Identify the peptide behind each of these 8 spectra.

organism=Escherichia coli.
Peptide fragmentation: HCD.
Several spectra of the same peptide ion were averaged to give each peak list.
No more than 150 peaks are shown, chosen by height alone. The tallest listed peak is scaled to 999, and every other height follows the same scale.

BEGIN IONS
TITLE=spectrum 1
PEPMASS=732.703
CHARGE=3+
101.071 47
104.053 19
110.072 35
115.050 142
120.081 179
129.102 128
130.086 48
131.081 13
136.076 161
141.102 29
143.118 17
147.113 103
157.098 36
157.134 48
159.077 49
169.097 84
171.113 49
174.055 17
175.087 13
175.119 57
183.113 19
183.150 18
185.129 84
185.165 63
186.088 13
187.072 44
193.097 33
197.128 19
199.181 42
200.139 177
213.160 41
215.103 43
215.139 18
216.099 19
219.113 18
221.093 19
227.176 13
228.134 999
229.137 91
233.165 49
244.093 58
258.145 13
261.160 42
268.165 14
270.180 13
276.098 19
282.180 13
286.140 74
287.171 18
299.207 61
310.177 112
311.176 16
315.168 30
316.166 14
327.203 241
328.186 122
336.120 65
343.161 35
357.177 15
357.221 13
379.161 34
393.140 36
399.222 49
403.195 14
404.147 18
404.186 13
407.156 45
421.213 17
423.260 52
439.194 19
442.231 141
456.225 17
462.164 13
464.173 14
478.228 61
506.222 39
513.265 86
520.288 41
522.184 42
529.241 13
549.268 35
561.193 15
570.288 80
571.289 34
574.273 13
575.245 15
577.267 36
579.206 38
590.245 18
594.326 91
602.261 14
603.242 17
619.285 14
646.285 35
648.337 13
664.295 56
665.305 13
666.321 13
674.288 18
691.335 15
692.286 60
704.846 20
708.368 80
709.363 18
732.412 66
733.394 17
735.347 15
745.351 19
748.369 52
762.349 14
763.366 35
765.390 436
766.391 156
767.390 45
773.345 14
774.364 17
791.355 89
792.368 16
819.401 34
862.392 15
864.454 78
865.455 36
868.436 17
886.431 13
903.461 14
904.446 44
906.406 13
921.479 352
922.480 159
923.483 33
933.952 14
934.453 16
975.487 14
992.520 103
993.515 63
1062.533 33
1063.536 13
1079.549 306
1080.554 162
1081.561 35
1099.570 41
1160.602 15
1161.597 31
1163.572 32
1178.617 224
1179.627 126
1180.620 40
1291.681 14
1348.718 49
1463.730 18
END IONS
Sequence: [Carbamyl]-ALVDAGYDGIVSAGVGNGNLYK (confidence 0.99)
From protein: L-asparaginase 2 (ansB, P00805)
Stretches of unproven order: Y7-D8, G9-I10, G18-N19
Ion assignments: 147.11 [y_1+]; 310.18 [y_2+]; 423.26 [y_3+]; 594.33 [y_5+]; 708.37 [y_6+]; 765.39 [y_7+]; 864.45 [y_8+]; 921.48 [y_9+]; 992.52 [y_10+]; 1079.55 [y_11+]; 1178.62 [y_12+]; 1348.72 [y_14+]; 115.05 [b_1+]; 228.13 [b_2+]; 327.20 [b_3+]; 442.23 [b_4+]; 513.27 [b_5+]; 570.29 [b_6+]; 129.10 [y_1-H2O+]; 130.09 [y_1-NH3+]; 691.34 [y_6-NH3+]; 748.37 [y_7-NH3+]; 904.45 [y_9-NH3+]; 975.49 [y_10-NH3+]; 1160.60 [y_12-H2O+]; 1161.60 [y_12-NH3+]; 200.14 [a_2+]; 299.21 [a_3+]; 131.08 [int(SA-CO)]; 143.12 [int(GI-CO)]; 157.10 [int(GV)]; 159.08 [int(SA)]; 171.11 [int(GI)]; 185.17 [int(LV-CO)]; 187.07 [int(DA)]; 193.10 [int(GY-CO)]; 213.16 [int(LV)]; 215.10 [int(VD)]; 216.10 [int(SAG)]; 221.09 [int(GY)]; 244.09 [int(DAG)]; 258.15 [int(VSA)]; 270.18 [int(GIV)]; 286.14 [int(VDA)]; 315.17 [int(VSAG)]; 328.19 [int(LVD)]; 336.12 [int(GYD)]; 343.16 [int(VDAG)]; 393.14 [int(GYDG)]; 399.22 [int(LVDA)]; 407.16 [int(DAGY)]; 136.08 [immonium Y]; 229.14 [b_2+ isotope]; 311.18 [y_2+ isotope]; 316.17 [int(VSAG) isotope]; 571.29 [b_6+ isotope]; 709.36 [y_6+ isotope]; 766.39 [y_7+ isotope]; 767.39 [y_7+ 2nd isotope]; 865.46 [y_8+ isotope]; 922.48 [y_9+ isotope]; 923.48 [y_9+ 2nd isotope]; 993.52 [y_10+ isotope]; 1080.55 [y_11+ isotope]; 1081.56 [y_11+ 2nd isotope]; 1179.63 [y_12+ isotope]; 1180.62 [y_12+ 2nd isotope]

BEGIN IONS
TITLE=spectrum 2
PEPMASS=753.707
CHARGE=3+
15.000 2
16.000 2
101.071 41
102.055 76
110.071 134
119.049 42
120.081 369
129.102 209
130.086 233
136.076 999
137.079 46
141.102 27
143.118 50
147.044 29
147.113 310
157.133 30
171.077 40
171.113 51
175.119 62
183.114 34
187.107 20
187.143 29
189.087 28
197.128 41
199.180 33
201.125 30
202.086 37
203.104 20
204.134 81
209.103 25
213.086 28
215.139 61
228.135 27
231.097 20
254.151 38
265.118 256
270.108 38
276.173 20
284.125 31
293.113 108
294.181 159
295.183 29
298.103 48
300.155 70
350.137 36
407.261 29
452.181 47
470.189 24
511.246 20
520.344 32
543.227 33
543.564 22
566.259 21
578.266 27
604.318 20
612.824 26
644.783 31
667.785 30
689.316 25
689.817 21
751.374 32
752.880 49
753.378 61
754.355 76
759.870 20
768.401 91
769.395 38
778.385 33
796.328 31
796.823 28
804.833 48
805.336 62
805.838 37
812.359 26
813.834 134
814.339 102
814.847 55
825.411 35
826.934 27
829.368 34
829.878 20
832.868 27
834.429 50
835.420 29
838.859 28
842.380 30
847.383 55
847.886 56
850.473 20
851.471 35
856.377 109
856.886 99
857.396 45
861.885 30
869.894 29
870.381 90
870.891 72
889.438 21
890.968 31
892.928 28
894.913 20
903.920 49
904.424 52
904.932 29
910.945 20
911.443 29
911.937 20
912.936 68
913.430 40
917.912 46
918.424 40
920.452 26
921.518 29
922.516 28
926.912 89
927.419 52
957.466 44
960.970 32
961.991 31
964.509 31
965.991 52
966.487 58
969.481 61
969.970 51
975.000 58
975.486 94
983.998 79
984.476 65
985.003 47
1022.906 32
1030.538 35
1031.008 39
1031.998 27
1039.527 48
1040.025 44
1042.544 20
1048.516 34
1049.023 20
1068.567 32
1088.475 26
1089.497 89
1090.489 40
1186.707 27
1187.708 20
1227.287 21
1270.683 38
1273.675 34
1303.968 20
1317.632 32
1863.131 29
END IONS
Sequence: YEGEIIQSDRPGENILLFK, carrying a potassium ion in place of a proton (+37.956 Da) at an undetermined site (confidence 0.99)
From protein: Lactaldehyde dehydrogenase (aldA, P25553)
Ion assignments: 147.11 [y_1+]; 294.18 [y_2+]; 407.26 [y_3+]; 204.13 [y_3++]; 520.34 [y_4+]; 1186.71 [y_10+]; 834.43 [y_14++]; 890.97 [y_15++]; 984.00 [y_17++]; 1048.52 [y_18++]; 293.11 [b_2+]; 350.14 [b_3+]; 920.45 [b_8+]; 813.83 [b_14++]; 870.38 [b_15++]; 926.91 [b_16++]; 129.10 [y_1-H2O+]; 130.09 [y_1-NH3+]; 276.17 [y_2-H2O+]; 769.40 [y_13-NH3++]; 825.41 [y_14-H2O++]; 975.00 [y_17-H2O++]; 975.49 [y_17-NH3++]; 1039.53 [y_18-H2O++]; 804.83 [b_14-H2O++]; 805.34 [b_14-NH3++]; 861.89 [b_15-NH3++]; 917.91 [b_16-H2O++]; 265.12 [a_2+]; 228.14 [int(NI)]; 284.13 [int(PGE)]; 300.16 [int(GEI)]; 511.25 [int(PGENI)]; 101.07 [immonium Q]; 102.06 [immonium E]; 120.08 [immonium F]; 136.08 [immonium Y]; 137.08 [immonium Y isotope]; 295.18 [y_2+ isotope]; 805.84 [b_14-NH3++ isotope]; 814.34 [b_14++ isotope]; 814.85 [b_14++ 2nd isotope]; 870.89 [b_15++ isotope]; 918.42 [b_16-H2O++ isotope]; 927.42 [b_16++ isotope]; 1040.03 [y_18-H2O++ isotope]; 1049.02 [y_18++ isotope]; 1187.71 [y_10+ isotope]

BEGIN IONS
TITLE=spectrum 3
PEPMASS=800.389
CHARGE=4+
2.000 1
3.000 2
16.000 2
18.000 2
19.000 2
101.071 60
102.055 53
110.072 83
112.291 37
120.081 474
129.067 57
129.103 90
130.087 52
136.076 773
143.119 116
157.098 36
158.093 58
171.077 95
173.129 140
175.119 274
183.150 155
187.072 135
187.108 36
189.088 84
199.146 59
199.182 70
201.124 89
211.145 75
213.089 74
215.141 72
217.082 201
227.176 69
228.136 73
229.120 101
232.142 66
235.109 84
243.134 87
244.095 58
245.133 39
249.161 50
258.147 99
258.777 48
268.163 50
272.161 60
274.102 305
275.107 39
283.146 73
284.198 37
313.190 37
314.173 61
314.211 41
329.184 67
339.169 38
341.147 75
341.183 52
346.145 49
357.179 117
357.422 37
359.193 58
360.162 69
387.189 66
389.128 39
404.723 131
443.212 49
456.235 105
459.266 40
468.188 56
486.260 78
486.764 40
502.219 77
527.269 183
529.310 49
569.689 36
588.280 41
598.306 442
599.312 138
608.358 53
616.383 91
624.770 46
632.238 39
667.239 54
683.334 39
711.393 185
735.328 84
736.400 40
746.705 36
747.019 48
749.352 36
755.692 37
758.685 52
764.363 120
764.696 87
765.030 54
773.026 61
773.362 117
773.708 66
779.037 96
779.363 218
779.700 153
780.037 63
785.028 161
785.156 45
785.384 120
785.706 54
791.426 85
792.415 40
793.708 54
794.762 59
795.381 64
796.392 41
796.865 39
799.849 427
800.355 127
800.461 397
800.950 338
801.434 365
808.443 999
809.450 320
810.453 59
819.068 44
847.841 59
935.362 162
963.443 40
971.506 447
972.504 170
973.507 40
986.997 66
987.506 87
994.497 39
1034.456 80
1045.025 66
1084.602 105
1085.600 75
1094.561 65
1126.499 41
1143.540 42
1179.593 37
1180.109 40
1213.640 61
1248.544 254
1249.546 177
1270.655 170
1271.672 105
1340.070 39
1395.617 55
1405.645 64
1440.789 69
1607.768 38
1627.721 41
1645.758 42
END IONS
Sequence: TDGLDPDQAVVDFYSLGLGEIYPIAASHGR with a sodium ion in place of a proton (+21.982 Da); the site is not settled (confidence 0.99)
From protein: GTPase Der (der, P0A6P5)
Ion assignments: 175.12 [y_1+]; 232.14 [y_2+]; 456.24 [y_4+]; 527.27 [y_5+]; 598.31 [y_6+]; 711.39 [y_7+]; 808.44 [y_8+]; 404.72 [y_8++]; 971.51 [y_9+]; 486.26 [y_9++]; 1084.60 [y_10+]; 1213.64 [y_11+]; 1270.66 [y_12+]; 1440.79 [y_14+]; 217.08 [b_2+]; 274.10 [b_3+]; 387.19 [b_4+]; 502.22 [b_5+]; 935.36 [b_9+]; 1034.46 [b_10+]; 1248.54 [b_12+]; 1395.62 [b_13+]; 158.09 [y_1-NH3+]; 791.43 [y_8-NH3+]; 1627.72 [b_15-H2O+]; 189.09 [a_2+]; 359.19 [a_4+]; 173.13 [int(SL-CO)]; 183.15 [int(PI-CO)]; 187.07 [int(GE)]; 199.15 [int(VV)]; 201.12 [int(SL)]; 211.15 [int(PI)]; 213.09 [int(DP)]; 215.14 [int(EI-CO)]; 228.14 [int(GLG)]; 229.12 [int(LD)]; 243.13 [int(EI)]; 258.15 [int(SLG)]; 284.20 [int(LGL)]; 314.17 [int(VVD)]; 357.18 [int(GLGE)]; 101.07 [immonium Q]; 102.06 [immonium E]; 110.07 [immonium H]; 120.08 [immonium F]; 136.08 [immonium Y]; 275.11 [b_3+ isotope]; 486.76 [y_9++ isotope]; 599.31 [y_6+ isotope]; 809.45 [y_8+ isotope]; 810.45 [y_8+ 2nd isotope]; 972.50 [y_9+ isotope]; 973.51 [y_9+ 2nd isotope]; 1085.60 [y_10+ isotope]; 1249.55 [b_12+ isotope]; 1271.67 [y_12+ isotope]

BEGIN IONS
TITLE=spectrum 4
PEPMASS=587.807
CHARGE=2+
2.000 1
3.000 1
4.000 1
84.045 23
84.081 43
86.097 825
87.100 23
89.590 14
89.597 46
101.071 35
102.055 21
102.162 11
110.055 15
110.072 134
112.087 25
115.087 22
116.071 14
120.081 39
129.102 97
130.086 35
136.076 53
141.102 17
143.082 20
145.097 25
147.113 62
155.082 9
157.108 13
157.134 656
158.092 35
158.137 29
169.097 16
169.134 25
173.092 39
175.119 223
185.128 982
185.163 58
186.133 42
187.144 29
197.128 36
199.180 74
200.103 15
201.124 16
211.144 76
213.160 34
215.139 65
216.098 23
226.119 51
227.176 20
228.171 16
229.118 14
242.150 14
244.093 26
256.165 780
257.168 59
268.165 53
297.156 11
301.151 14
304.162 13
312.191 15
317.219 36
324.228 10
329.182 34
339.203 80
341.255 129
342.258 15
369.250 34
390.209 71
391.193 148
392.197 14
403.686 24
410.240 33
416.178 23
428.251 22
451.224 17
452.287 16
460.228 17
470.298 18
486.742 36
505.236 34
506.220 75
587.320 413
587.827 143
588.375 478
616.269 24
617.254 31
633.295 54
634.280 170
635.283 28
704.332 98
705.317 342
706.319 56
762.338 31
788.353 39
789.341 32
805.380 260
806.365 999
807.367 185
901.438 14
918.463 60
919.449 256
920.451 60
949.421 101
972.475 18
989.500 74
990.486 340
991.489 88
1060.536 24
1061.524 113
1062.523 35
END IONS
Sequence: LAAITAQDSQ[Deamidated]R (confidence 0.98)
From protein: 5-methyltetrahydropteroyltriglutamate--homocysteine methyltransferase (metE, P25665)
Stretches of unproven order: none
Ion assignments: 175.12 [y_1+]; 304.16 [y_2+]; 391.19 [y_3+]; 506.22 [y_4+]; 634.28 [y_5+]; 705.32 [y_6+]; 806.37 [y_7+]; 403.69 [y_7++]; 919.45 [y_8+]; 460.23 [y_8++]; 990.49 [y_9+]; 1061.52 [y_10+]; 185.13 [b_2+]; 256.17 [b_3+]; 369.25 [b_4+]; 470.30 [b_5+]; 157.11 [y_1-H2O+]; 158.09 [y_1-NH3+]; 616.27 [y_5-H2O+]; 617.25 [y_5-NH3+]; 788.35 [y_7-H2O+]; 789.34 [y_7-NH3+]; 901.44 [y_8-H2O+]; 451.22 [y_8-H2O++]; 972.48 [y_9-H2O+]; 486.74 [y_9-H2O++]; 452.29 [b_5-H2O+]; 157.13 [a_2+]; 228.17 [a_3+]; 341.26 [a_4+]; 115.09 [int(AA-CO)]; 143.08 [int(AA)]; 145.10 [int(TA-CO)]; 155.08 [int(TA-H2O)]; 173.09 [int(TA)]; 187.14 [int(IT-CO)]; 197.13 [int(IT-H2O)]; 200.10 [int(AQ)]; 215.14 [int(IT)]; 216.10 [int(QD-CO)]; 244.09 [int(QD)]; 301.15 [int(TAQ)]; 416.18 [int(TAQD)]; 84.05 [immonium Q-NH3]; 86.10 [immonium L/I]; 101.07 [immonium Q]; 112.09 [immonium R-NH3]; 87.10 [immonium L/I isotope]; 158.14 [a_2+ isotope]; 186.13 [b_2+ isotope]; 257.17 [b_3+ isotope]; 342.26 [a_4+ isotope]; 392.20 [y_3+ isotope]; 635.28 [y_5+ isotope]; 706.32 [y_6+ isotope]; 807.37 [y_7+ isotope]; 920.45 [y_8+ isotope]; 991.49 [y_9+ isotope]; 1062.52 [y_10+ isotope]

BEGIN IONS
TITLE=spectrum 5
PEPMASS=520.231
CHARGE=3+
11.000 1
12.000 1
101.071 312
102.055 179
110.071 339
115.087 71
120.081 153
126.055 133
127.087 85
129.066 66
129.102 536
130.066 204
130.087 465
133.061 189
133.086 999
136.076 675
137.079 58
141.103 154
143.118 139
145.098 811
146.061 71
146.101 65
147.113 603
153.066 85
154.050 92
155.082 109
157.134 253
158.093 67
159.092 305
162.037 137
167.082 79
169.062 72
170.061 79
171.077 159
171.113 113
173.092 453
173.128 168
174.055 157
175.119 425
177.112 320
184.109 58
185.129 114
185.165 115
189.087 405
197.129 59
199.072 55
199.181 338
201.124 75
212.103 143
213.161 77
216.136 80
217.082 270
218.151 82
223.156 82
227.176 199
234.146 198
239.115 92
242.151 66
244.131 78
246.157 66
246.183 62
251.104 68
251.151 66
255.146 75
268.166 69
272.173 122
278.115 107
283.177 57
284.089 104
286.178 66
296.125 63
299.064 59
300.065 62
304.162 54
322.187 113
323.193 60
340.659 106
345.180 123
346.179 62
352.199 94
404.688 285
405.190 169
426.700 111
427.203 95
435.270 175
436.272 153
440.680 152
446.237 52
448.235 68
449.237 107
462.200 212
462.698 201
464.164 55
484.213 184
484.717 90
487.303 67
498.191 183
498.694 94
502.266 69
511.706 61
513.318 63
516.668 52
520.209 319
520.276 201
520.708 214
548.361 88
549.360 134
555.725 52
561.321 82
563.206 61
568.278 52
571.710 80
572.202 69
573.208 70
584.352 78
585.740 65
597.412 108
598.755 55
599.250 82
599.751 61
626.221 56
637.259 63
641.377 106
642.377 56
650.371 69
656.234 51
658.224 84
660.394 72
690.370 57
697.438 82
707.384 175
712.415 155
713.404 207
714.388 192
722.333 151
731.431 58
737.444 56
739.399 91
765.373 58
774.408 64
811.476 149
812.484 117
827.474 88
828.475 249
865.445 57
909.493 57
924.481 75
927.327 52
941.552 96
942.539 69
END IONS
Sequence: TAIIWEGDDASQSK, carrying a potassium ion in place of a proton (+37.956 Da) at an undetermined site (confidence 0.90)
From protein: Acetyl-coenzyme A synthetase (acs, P27550)
Ion assignments: 147.11 [y_1+]; 234.15 [y_2+]; 449.24 [y_4+]; 637.26 [y_11++]; 173.09 [b_2+]; 286.18 [b_3+]; 714.39 [b_6+]; 129.10 [y_1-H2O+]; 130.09 [y_1-NH3+]; 216.14 [y_2-H2O+]; 345.18 [y_3-NH3+]; 502.27 [y_5-H2O+]; 571.71 [y_10-H2O++]; 572.20 [y_10-NH3++]; 155.08 [b_2-H2O+]; 268.17 [b_3-H2O+]; 145.10 [a_2+]; 101.07 [immonium Q]; 102.06 [immonium E]; 159.09 [immonium W]; 146.10 [a_2+ isotope]; 346.18 [y_3-NH3+ isotope]

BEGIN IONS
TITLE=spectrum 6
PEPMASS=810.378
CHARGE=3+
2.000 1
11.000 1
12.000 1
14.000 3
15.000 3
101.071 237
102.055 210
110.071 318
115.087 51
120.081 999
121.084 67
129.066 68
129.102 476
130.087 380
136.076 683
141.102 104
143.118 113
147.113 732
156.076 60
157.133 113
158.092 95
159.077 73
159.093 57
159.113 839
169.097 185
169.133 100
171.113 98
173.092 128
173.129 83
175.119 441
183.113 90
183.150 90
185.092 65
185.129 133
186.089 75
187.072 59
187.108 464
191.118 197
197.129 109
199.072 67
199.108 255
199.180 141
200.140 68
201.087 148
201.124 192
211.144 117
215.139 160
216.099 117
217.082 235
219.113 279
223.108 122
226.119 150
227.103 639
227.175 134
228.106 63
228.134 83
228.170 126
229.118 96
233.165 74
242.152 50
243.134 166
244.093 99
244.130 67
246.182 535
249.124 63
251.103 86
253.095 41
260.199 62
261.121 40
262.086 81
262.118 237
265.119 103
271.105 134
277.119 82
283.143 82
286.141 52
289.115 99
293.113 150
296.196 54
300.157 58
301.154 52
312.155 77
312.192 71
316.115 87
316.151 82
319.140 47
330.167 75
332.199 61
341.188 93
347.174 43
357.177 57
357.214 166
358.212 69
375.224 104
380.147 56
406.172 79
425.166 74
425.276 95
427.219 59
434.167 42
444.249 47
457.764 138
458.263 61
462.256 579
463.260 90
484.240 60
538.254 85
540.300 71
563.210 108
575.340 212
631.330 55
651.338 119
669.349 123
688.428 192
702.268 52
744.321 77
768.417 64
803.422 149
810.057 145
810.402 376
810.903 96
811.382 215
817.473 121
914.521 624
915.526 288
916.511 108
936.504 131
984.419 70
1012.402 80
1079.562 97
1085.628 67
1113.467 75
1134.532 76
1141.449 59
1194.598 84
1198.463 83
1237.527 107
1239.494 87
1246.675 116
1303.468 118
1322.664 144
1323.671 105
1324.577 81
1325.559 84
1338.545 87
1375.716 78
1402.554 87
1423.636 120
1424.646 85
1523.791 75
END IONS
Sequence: VSGGSYEYFEGM[Oxidation]GLPELISEVK with a sodium ion in place of a proton (+21.982 Da); the site is not settled (confidence 0.99)
From protein: Dipeptide-binding protein (dppA, P23847)
Ion assignments: 147.11 [y_1+]; 246.18 [y_2+]; 375.22 [y_3+]; 462.26 [y_4+]; 575.34 [y_5+]; 688.43 [y_6+]; 817.47 [y_7+]; 914.52 [y_8+]; 457.76 [y_8++]; 187.11 [b_2+]; 244.13 [b_3+]; 301.15 [b_4+]; 702.27 [b_7+]; 1012.40 [b_9+]; 1141.45 [b_10+]; 1198.46 [b_11+]; 129.10 [y_1-H2O+]; 130.09 [y_1-NH3+]; 228.17 [y_2-H2O+]; 357.21 [y_3-H2O+]; 444.25 [y_4-H2O+]; 169.10 [b_2-H2O+]; 226.12 [b_3-H2O+]; 283.14 [b_4-H2O+]; 1338.55 [b_13-CH4SO+]; 159.11 [a_2+]; 984.42 [a_9+]; 143.12 [int(GL-CO)]; 159.08 [int(EG-CO)]; 171.11 [int(GL)]; 173.13 [int(IS-CO)]; 183.11 [int(IS-H2O)]; 183.15 [int(LP-CO)]; 187.07 [int(EG)]; 199.07 [int(SE-H2O)]; 199.11 [int(PE-CO)]; 199.18 [int(LI-CO)]; 201.12 [int(IS)]; 211.14 [int(LP)]; 215.14 [int(EL-CO)]; 217.08 [int(SE)]; 223.11 [int(SY-CO)]; 227.10 [int(PE)]; 227.18 [int(LI)]; 229.12 [int(EV)]; 243.13 [int(EL)]; 249.12 [int(FE-CO)]; 251.10 [int(SY)]; 262.09 [int(GM[Oxidation]G)]; 277.12 [int(FE)]; 289.12 [int(SGGS)]; 312.16 [int(ISE-H2O)]; 316.15 [int(SEV)]; 330.17 [int(ISE)]; 540.30 [int(PELIS)]; 669.35 [int(PELISE)]; 102.06 [immonium E]; 120.08 [immonium F]; 136.08 [immonium Y]; 121.08 [immonium F isotope]; 228.11 [int(PE) isotope]; 358.21 [y_3-H2O+ isotope]; 458.26 [y_8++ isotope]; 463.26 [y_4+ isotope]; 915.53 [y_8+ isotope]

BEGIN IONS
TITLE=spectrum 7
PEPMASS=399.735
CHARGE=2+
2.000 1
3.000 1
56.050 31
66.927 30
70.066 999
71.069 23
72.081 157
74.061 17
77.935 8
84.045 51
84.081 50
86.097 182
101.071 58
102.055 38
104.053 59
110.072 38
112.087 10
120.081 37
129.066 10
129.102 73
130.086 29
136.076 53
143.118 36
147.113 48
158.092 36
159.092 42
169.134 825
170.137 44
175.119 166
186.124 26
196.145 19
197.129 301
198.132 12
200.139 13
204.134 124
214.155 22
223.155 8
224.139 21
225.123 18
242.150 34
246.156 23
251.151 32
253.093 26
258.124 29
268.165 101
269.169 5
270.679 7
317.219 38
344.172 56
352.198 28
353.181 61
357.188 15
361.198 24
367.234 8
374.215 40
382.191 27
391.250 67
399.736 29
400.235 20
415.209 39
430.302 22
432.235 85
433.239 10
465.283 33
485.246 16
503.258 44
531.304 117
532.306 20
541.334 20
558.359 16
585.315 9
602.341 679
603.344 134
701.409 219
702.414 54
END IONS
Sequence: PVAVAWR (confidence 0.99)
From protein: Intermembrane phospholipid transport system lipoprotein MlaA (mlaA, P76506)
Stretches of unproven order: none
Ion assignments: 175.12 [y_1+]; 361.20 [y_2+]; 432.24 [y_3+]; 531.30 [y_4+]; 602.34 [y_5+]; 701.41 [y_6+]; 197.13 [b_2+]; 268.17 [b_3+]; 367.23 [b_4+]; 158.09 [y_1-NH3+]; 344.17 [y_2-NH3+]; 415.21 [y_3-NH3+]; 585.32 [y_5-NH3+]; 169.13 [a_2+]; 399.74 [p++]; 242.15 [int(AVA)]; 258.12 [int(AW)]; 357.19 [int(VAW)]; 70.07 [immonium P]; 72.08 [immonium V]; 112.09 [immonium R-NH3]; 159.09 [immonium W]; 71.07 [immonium P isotope]; 170.14 [a_2+ isotope]; 198.13 [b_2+ isotope]; 269.17 [b_3+ isotope]; 400.24 [p++ isotope]; 433.24 [y_3+ isotope]; 532.31 [y_4+ isotope]; 603.34 [y_5+ isotope]; 702.41 [y_6+ isotope]

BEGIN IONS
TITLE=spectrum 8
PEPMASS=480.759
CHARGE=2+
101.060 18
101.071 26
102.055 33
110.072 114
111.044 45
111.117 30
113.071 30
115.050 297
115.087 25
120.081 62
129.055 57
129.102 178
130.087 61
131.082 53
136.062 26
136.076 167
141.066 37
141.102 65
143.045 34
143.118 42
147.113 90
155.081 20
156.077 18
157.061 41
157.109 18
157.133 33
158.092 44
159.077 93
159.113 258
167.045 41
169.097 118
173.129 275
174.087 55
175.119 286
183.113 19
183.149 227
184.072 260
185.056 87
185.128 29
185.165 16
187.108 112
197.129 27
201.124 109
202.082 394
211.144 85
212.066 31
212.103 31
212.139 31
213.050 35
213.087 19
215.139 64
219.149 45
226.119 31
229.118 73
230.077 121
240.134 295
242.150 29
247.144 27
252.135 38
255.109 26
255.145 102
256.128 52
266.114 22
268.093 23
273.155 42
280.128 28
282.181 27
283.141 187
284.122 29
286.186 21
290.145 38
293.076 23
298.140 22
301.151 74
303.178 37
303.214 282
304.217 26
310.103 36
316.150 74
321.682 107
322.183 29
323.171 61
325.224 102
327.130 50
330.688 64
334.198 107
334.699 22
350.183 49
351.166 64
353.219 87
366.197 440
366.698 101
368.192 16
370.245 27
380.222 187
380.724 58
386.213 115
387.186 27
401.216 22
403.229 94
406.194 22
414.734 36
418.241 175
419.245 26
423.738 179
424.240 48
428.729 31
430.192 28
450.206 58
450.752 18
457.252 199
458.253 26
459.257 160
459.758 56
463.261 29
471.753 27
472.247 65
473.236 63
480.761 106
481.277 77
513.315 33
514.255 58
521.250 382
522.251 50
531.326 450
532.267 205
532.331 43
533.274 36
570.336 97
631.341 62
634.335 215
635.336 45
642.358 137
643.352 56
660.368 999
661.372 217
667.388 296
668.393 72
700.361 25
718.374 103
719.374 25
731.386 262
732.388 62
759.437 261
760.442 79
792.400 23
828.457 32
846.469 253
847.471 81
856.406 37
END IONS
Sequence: [Carbamyl]-ASVEIDRK (confidence 0.99)
From protein: Large ribosomal subunit protein bL20 (rplT, P0A7L3)
Stretches of unproven order: none
Ion assignments: 147.11 [y_1+]; 303.21 [y_2+]; 418.24 [y_3+]; 531.33 [y_4+]; 660.37 [y_5+]; 330.69 [y_5++]; 759.44 [y_6+]; 380.22 [y_6++]; 846.47 [y_7+]; 423.74 [y_7++]; 115.05 [b_1+]; 202.08 [b_2+]; 301.15 [b_3+]; 430.19 [b_4+]; 129.10 [y_1-H2O+]; 130.09 [y_1-NH3+]; 286.19 [y_2-NH3+]; 401.22 [y_3-NH3+]; 513.32 [y_4-H2O+]; 642.36 [y_5-H2O+]; 321.68 [y_5-H2O++]; 828.46 [y_7-H2O+]; 414.73 [y_7-H2O++]; 184.07 [b_2-H2O+]; 283.14 [b_3-H2O+]; 174.09 [a_2+]; 273.16 [a_3+]; 471.75 [p-H2O++]; 472.25 [p-NH3++]; 480.76 [p++]; 298.14 [int(SVE-H2O)]; 316.15 [int(SVE)]; 514.26 [int(EIDR)]; 102.06 [immonium E]; 304.22 [y_2+ isotope]; 322.18 [y_5-H2O++ isotope]; 380.72 [y_6++ isotope]; 419.25 [y_3+ isotope]; 424.24 [y_7++ isotope]; 532.33 [y_4+ isotope]; 643.35 [y_5-H2O+ isotope]; 661.37 [y_5+ isotope]; 760.44 [y_6+ isotope]; 847.47 [y_7+ isotope]